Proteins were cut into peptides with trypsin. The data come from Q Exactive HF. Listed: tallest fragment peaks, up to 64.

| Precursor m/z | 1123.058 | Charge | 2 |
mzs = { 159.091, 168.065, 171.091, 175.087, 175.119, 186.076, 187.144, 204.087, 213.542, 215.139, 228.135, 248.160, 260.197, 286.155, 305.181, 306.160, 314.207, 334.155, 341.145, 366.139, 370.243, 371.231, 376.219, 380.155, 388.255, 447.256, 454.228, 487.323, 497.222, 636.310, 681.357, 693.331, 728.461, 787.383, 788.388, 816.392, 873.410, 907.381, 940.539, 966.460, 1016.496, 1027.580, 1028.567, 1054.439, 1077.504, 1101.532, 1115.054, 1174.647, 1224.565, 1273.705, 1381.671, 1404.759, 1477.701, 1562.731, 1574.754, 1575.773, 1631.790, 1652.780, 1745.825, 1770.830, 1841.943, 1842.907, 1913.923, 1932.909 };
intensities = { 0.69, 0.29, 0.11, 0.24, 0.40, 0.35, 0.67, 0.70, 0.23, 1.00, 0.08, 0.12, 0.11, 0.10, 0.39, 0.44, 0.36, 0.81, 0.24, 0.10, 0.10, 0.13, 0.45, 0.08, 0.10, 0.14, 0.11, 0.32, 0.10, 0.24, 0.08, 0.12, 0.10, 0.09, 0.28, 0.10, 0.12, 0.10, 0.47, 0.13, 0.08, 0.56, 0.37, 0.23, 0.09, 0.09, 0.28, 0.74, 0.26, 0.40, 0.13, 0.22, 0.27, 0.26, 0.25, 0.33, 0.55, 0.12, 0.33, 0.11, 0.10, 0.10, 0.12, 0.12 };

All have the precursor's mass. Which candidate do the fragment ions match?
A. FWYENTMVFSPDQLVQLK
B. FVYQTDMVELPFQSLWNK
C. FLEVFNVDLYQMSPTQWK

A. Count of matched b and y ions: 11 for A, 0 for B and 0 for C.

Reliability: very strong, 99%
Identified fragments:
159.091: immonium W
260.197: y2
306.160: a2
334.155: b2
341.145: int(PDQ)
370.243: y3-H2O
371.231: y3-NH3
388.255: y3
454.228: int(PDQL)
487.323: y4
497.222: b3
681.357: int(PDQLVQ)
728.461: y6
940.539: y8
1027.580: y9
1054.439: b8-NH3
1174.647: y10
1273.705: y11
1404.759: y12